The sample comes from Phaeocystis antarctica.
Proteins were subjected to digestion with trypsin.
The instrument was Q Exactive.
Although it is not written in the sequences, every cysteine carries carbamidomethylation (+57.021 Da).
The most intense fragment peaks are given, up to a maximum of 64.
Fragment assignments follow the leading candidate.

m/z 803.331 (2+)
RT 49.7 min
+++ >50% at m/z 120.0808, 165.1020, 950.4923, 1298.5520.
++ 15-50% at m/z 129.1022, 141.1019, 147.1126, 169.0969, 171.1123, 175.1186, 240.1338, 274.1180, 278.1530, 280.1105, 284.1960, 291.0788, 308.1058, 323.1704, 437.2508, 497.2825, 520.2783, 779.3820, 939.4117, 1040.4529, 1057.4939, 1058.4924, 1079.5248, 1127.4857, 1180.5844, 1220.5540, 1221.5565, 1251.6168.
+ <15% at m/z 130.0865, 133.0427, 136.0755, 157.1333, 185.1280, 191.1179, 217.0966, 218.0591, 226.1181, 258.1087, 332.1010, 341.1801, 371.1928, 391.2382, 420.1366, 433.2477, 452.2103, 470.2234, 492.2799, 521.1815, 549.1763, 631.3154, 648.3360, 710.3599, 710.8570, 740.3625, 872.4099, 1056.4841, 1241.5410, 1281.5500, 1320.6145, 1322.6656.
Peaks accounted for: 147.1126: y1 | 278.1530: y2 | 391.2382: y3 | 520.2783: y4 | 648.3360: y5 | 779.3820: y6 | 939.4117: y7 | 1040.4529: y8 | 1127.4857: y9 | 1241.5410: y10 | 1298.5520: y11 | 308.1058: b2 | 129.1022: y1-H2O | 130.0865: y1-NH3 | 631.3154: y5-NH3 | 549.1763: b5-NH3 | 280.1105: a2 | 332.1010: int. CGN | 371.1928: int. QEI | 420.1366: int. CMQ | 521.1815: int. TCMQ | 120.0808: Imm-F | 133.0427: Imm-C(cam)
Hits:
1) FCGNSTCMQEIMK | secure, 99%
Molecular formula: C64H104N18O22S4
Theoretical neutral mass: 1604.6455 Da
Matched intensity: 36%
Protein match: Tubulin beta chain (PANT1444_LOCUS3371, A0A7S0E3J5)
Species: Phaeocystis antarctica
Peptide ends: one end was not made by the enzyme
Stretches of unproven order: F1-C2